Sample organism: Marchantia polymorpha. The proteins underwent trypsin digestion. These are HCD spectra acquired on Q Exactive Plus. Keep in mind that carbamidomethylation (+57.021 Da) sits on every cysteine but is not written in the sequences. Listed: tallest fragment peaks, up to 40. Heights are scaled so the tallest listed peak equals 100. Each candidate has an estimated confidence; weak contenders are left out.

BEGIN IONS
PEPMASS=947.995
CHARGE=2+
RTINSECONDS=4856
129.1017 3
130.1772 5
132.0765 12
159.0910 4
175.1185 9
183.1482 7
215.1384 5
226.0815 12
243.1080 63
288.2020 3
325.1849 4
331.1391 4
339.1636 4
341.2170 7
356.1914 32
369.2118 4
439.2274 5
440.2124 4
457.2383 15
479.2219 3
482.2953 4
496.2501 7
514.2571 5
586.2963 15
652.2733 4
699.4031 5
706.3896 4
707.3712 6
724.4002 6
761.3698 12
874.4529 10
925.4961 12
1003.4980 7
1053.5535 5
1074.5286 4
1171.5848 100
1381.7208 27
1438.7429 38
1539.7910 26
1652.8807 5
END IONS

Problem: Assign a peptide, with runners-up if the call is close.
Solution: NQLTGPIPAELGNCAALR, confident

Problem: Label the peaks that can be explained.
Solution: y1 (175.1185), internal-LT (215.1384), b2-NH3 (226.0815), b2 (243.1080), y2 (288.2020), b3-NH3 (339.1636), b3 (356.1914), internal-LTGP (369.2118), b4-H2O (439.2274), b4-NH3 (440.2124), b4 (457.2383), b5-H2O (496.2501), b5 (514.2571), y11(2+) (586.2963), b7-H2O (706.3896), b7-NH3 (707.3712), b7 (724.4002), y7 (761.3698), y8 (874.4529), y9 (1003.4980), y10 (1074.5286), y11 (1171.5848), y13 (1381.7208), y14 (1438.7429), y15 (1539.7910), y16 (1652.8807)

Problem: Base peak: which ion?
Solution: The m/z 1171.5848 peak is y11, meaning the last 11 residues (PAELGNCAALR), charge 1+.

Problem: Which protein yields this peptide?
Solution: Uncharacterized protein (AXG93_1864s1120, A0A176WR33), residues 511 to 528.